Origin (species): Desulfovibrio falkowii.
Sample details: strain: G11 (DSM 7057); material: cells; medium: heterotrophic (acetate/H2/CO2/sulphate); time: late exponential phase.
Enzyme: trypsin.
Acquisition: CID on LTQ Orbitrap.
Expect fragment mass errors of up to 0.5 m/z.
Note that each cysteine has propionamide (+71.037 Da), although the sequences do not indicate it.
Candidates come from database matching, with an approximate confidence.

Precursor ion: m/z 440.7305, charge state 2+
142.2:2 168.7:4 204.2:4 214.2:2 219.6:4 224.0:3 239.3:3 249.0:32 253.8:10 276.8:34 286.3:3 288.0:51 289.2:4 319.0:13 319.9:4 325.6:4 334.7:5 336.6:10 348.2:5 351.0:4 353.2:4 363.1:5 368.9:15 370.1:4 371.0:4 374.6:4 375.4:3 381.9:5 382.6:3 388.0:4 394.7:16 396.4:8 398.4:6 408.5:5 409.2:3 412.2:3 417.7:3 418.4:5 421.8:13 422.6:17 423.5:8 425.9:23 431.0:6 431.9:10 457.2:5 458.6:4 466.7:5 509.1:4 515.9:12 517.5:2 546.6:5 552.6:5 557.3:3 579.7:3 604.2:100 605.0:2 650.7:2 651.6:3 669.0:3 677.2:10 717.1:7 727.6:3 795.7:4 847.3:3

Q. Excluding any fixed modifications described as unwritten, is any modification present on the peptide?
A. No modifications to list.

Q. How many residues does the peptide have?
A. The peptide is 7 residues long.

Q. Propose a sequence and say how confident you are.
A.
1) YIWVDGK	confident

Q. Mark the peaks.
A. 204.2 (y2), 249.0 (a2), 276.8 (b2), 319.0 (y3), 431.9 (parent-H2O²⁺), 604.2 (y5), 677.2 (b5)

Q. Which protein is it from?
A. Branched-chain-amino-acid aminotransferase (ilvE, A0ABQ0E4C3), residues 6 to 12.